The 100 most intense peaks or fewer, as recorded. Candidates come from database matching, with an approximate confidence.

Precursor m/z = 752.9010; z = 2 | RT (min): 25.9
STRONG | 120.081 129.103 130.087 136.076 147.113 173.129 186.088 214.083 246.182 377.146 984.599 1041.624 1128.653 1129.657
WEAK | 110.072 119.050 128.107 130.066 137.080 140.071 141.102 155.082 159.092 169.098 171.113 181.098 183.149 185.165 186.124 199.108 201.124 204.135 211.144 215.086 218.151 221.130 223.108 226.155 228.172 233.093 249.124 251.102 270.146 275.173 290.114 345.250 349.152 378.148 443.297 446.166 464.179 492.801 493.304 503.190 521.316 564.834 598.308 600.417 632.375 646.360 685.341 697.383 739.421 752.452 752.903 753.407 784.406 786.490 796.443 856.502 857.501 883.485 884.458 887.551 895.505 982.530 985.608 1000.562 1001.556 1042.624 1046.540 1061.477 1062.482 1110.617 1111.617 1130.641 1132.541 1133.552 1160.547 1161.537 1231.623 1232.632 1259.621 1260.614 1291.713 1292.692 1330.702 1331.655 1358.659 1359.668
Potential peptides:
  (fo)-GGAYSGPTWRVVVK (fairly confident)
PTMs: formylation on the N-terminus; Precursor mass error: +2.7 ppm; Cleavages seen: 11 of 13; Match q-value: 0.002; Protein match: Putative Nitrite oxidoreductase, membrane subunit (NITMOv2_3624, A0A0K2GGE5); Taxon: Nitrospira moscoviensis; Precursor neutral mass: 1503.787 Da; Order taken from the database: G1-A3
Annotated peaks: y1-H2O at 129.103, y1-NH3 at 130.087, imm Y at 136.076, imm Y iso1 at 137.080, y1 at 147.113, int(GP) at 155.082, imm W at 159.092, int(PT-CO) at 171.113, int(PT-H2O) at 181.098, a3 at 186.088, int(PT) at 199.108, b3 at 214.083, b3 iso1 at 215.086, int(YS-CO) at 223.108, y2-H2O at 228.172, int(YS-H2O) at 233.093, y2 at 246.182, int(YS) at 251.102, y3 at 345.250, a4 at 349.152, b4 at 377.146, b4 iso1 at 378.148, b5-H2O at 446.166, b5 at 464.179, y8++ at 492.801, y8++ iso1 at 493.304, b6-H2O at 503.190, y9++ at 521.316, y10++ at 564.834, y5 at 600.417, y11++ at 646.360, int(PTWRVV) at 739.421, precursor++ at 752.903, precursor++ iso1 at 753.407, y6 at 786.490, y7 at 887.551, y8 at 984.599, y8 iso1 at 985.608, y9 at 1041.624, y9 iso1 at 1042.624, b10 at 1061.477, b10 iso1 at 1062.482, y10-NH3 at 1111.617, y10 at 1128.653, y10 iso1 at 1129.657, b11 at 1160.547, a12 at 1231.623, a12 iso1 at 1232.632, b12 at 1259.621, b12 iso1 at 1260.614, y11 at 1291.713

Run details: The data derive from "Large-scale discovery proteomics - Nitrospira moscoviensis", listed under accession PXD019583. The sample originates from Nitrospira moscoviensis. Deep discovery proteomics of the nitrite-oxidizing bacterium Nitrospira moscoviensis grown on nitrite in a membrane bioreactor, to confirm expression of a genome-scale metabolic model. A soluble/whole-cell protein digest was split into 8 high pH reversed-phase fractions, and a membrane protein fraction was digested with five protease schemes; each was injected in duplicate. Sample conditions: strain: M-1; genome: NZ_CP011801.1; material: cells; medium: NOB mineral salts medium with nitrite; setting: membrane bioreactor, steady state; extract: membrane protein fraction (DDM solubilised). Proteolytic enzyme: trypsin. Acquired on Q Exactive.